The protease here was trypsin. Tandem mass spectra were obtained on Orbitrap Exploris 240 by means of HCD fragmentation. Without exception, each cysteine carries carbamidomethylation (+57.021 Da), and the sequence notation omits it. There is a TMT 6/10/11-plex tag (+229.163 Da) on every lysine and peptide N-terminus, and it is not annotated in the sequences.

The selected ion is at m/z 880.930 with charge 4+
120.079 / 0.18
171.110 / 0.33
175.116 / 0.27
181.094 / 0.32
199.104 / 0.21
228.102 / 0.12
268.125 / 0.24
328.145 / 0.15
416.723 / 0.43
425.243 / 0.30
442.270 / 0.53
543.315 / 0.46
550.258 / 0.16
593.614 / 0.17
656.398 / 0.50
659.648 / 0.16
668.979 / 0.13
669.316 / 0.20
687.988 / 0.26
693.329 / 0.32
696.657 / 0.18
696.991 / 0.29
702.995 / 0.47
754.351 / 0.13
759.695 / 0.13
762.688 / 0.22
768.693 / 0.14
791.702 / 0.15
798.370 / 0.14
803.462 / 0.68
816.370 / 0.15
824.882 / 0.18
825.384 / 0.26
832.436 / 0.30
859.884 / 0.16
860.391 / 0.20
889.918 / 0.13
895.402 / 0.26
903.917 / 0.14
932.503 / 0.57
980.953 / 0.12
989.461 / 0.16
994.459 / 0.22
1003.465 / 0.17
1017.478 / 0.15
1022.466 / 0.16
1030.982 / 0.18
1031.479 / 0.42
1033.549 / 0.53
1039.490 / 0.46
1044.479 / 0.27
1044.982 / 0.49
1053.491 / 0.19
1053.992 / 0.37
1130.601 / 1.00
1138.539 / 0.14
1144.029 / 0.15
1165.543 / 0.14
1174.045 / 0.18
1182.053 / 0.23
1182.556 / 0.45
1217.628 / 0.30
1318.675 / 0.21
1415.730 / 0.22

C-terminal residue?
That is arginine (R).

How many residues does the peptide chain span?
The peptide is 30 residues long.

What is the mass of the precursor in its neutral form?
From (m/z − 1.00728) × 4 we get 3519.691 Da.

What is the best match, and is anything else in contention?
FSRPDESSQNRDSAPTTPTSPTEFLTPGLR
Assignment confidence: confident

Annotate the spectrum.
120.079: imm(F), 171.110: int(GL), 175.116: y1, 181.094: int(PT-H2O), 199.104: int(PT), 328.145: int(PTE), 416.723: b5++, 425.243: y4-NH3, 442.270: y4, 543.315: y5, 550.258: b12+++, 656.398: y6, 668.979: b16+++, 669.316: b16+++ isotope, 768.693: b19+++, 803.462: y7, 816.370: b12-NH3++, 824.882: b12++, 825.384: b12++ isotope, 832.436: b5, 859.884: b13-NH3++, 860.391: b13-NH3++ isotope, 895.402: b14-NH3++, 903.917: b14++, 932.503: y8, 994.459: b16-NH3++, 1031.479: b7-NH3, 1033.549: y9, 1044.479: b17-H2O++, 1044.982: b17-NH3++, 1053.491: b17++, 1053.992: b17++ isotope, 1130.601: y10, 1144.029: b19-NH3++, 1217.628: y11, 1318.675: y12, 1415.730: y13

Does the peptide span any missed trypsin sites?
Yes: after R11 (1 in all).

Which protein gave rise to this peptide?
Sacsin (Sacs, Q9JLC8), residues 4247 to 4276.

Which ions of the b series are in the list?
b5, b12, b14, b16, b17 and b19.